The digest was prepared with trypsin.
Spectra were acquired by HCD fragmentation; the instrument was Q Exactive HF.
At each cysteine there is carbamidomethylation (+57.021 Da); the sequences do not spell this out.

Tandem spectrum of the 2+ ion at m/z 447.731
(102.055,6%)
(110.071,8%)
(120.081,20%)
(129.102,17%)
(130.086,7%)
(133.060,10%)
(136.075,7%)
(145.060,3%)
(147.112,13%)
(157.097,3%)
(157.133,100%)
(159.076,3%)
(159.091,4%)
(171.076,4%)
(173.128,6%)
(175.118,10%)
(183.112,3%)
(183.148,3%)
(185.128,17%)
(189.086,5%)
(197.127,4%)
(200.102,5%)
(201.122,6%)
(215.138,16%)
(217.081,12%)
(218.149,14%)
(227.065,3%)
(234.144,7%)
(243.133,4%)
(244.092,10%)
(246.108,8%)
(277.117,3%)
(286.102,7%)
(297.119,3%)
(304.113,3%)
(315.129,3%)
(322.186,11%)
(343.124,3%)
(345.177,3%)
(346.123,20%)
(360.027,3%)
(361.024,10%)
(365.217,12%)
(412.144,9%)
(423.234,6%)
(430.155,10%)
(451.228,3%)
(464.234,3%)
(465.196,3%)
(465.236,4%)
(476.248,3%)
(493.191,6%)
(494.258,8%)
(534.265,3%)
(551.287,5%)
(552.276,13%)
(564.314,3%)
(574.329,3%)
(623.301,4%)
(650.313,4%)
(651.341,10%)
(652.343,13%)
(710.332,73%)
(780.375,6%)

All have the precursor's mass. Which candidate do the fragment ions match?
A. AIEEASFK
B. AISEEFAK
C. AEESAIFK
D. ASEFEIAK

AISEEFAK (B). Matched fragment ions of the b and y series: 3 for A, 7 for B, 1 for C and 3 for D.

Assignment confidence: 99%
Assigned peaks:
immonium E	102.055
immonium F	120.081
y1-H2O	129.102
y1-NH3	130.086
y1	147.112
a2	157.133
b2	185.128
internal SE-CO	189.086
y2-NH3	201.122
internal SE	217.081
y2	218.149
internal EF	277.117
internal SEE	346.123
y3	365.217
y4-H2O	476.248
internal SEEF	493.191
y4	494.258
y5	623.301
y6	710.332